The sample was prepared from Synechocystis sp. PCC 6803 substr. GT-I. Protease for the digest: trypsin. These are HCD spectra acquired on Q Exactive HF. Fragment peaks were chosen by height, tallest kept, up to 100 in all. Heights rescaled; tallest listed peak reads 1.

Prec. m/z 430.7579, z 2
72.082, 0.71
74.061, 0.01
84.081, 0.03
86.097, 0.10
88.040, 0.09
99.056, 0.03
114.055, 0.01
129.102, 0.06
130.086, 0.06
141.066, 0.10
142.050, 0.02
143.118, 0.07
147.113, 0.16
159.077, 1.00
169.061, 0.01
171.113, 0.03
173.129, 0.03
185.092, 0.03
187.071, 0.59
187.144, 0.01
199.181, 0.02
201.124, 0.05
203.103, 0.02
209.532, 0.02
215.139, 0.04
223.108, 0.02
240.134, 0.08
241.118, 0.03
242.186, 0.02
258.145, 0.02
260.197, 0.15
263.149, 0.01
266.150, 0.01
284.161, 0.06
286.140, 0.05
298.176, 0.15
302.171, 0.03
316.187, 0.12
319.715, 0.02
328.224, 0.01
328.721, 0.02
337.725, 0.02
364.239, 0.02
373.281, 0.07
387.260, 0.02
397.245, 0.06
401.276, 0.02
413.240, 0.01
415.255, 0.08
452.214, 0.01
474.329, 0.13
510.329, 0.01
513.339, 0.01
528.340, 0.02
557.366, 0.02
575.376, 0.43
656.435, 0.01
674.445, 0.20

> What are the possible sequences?
DAVTTLIK (99%)

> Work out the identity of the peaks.
immonium V	72.082
immonium T	74.061
immonium K-NH3	84.081
immonium L/I	86.097
a1	88.040
y1-H2O	129.102
y1-NH3	130.086
int(AV-CO)	143.118
y1	147.113
a2	159.077
b2-H2O	169.061
int(AV)	171.113
int(VT-CO)	173.129
int(TT-H2O)	185.092
b2	187.071
int(TL-CO)	187.144
int(VT)	201.124
int(TT)	203.103
int(TL)	215.139
y2-H2O	242.186
a3	258.145
y2	260.197
int(VTT-H2O)	284.161
b3	286.140
int(TTL-H2O)	298.176
int(VTT)	302.171
int(TTL)	316.187
int(TLI)	328.224
y6-H2O++	328.721
y6++	337.725
y7-H2O++	364.239
y3	373.281
int(VTTL)	415.255
y4	474.329
y5-H2O	557.366
y5	575.376
y6-H2O	656.435
y6	674.445

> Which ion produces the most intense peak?
Peak at m/z 159.077, assigned a2: the first 2 residues (DA), charge 1+, minus CO.